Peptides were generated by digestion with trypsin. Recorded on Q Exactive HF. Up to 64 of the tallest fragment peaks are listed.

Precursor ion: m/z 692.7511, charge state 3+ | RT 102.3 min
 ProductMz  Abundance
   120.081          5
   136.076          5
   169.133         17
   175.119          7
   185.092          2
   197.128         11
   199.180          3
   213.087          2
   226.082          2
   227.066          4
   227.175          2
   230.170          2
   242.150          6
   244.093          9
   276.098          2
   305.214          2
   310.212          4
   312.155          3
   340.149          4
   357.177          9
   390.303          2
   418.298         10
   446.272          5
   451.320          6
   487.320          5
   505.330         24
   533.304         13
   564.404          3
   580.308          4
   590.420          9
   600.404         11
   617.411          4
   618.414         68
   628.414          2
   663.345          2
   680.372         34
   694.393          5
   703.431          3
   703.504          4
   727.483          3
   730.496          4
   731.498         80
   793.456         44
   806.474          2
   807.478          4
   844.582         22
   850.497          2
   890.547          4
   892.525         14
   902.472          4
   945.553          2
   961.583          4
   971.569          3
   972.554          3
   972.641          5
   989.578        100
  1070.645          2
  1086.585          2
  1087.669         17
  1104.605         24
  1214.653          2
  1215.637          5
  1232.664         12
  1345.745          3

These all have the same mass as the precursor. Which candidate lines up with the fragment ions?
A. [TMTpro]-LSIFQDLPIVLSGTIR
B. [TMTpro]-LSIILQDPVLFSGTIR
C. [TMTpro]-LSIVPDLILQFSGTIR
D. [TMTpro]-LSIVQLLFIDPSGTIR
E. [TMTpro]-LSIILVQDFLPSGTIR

It's B: [TMTpro]-LSIILQDPVLFSGTIR. Compare the matched b and y ions: 6 for A, 17 for B, 7 for C, 7 for D and 10 for E.

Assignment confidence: very high
Fragment ions: 120.08 imm F | 169.13 int PV-CO | 175.12 y1 | 185.09 int DP-CO | 197.13 int PV | 199.18 int II-CO | 213.09 int DP | 227.18 int II | 242.15 int LQ | 244.09 int QD | 305.21 intact tag | 310.21 int PVL | 312.16 int DPV | 357.18 int LQD | 390.30 a1 | 418.30 b1 | 446.27 y4 | 487.32 b2-H2O | 505.33 b2 | 533.30 y5 | 590.42 a3 | 600.40 b3-H2O | 618.41 b3 | 663.35 y6-NH3 | 680.37 y6 | 703.50 a4 | 731.50 b4 | 793.46 y7 | 844.58 b5 | 892.53 y8 | 971.57 y9-H2O | 972.55 y9-NH3 | 972.64 b6 | 989.58 y9 | 1070.65 b7-NH3 | 1086.59 y10-H2O | 1087.67 b7 | 1104.61 y10 | 1214.65 y11-H2O | 1215.64 y11-NH3 | 1232.66 y11 | 1345.75 y12